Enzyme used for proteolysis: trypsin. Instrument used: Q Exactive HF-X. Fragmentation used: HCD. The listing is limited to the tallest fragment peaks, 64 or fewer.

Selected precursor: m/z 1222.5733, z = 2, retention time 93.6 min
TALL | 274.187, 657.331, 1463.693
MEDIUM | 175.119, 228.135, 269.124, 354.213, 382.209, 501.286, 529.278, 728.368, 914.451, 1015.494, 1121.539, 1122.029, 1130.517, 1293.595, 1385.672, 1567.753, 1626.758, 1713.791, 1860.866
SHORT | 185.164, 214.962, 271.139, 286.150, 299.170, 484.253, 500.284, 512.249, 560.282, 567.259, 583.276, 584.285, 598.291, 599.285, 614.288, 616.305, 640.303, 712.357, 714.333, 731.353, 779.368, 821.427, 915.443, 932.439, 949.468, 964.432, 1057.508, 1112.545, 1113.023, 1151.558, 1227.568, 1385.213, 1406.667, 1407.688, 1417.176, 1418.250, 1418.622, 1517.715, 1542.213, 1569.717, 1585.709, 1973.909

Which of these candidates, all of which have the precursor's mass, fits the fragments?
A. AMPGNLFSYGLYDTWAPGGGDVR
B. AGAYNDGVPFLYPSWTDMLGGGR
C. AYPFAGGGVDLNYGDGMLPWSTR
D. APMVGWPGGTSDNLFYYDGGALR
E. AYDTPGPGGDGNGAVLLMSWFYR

Answer: A
b and y ions matched to peaks: 18 for A, 1 for B, 1 for C, 2 for D and 1 for E.

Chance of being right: 99%
Fragment matches: 175.119: y_1 +R; 274.187: y_2 +V; 560.282: y_6; 657.331: y_7 +P; 728.368: y_8 +A; 914.451: y_9 +W; 1015.494: y_10 +T; 1130.517: y_11 +D; 1293.595: y_12 +Y; 1406.667: y_13 +L; 1463.693: y_14 +G; 1626.758: y_15 +Y; 1713.791: y_16 +S; 1860.866: y_17 +F; 1121.539: y_21^2+; 584.285: b_6; 731.353: b_7 +F; 1151.558: b_11; 640.303: y_7-NH3; 1113.023: y_21-NH3^2+; 567.259: b_6-NH3; 714.333: b_7-NH3; 964.432: b_9-NH3; 228.135: internal-NL; 269.124: internal-PGN; 382.209: internal-PGNL; 529.278: internal-PGNLF; 616.305: internal-PGNLFS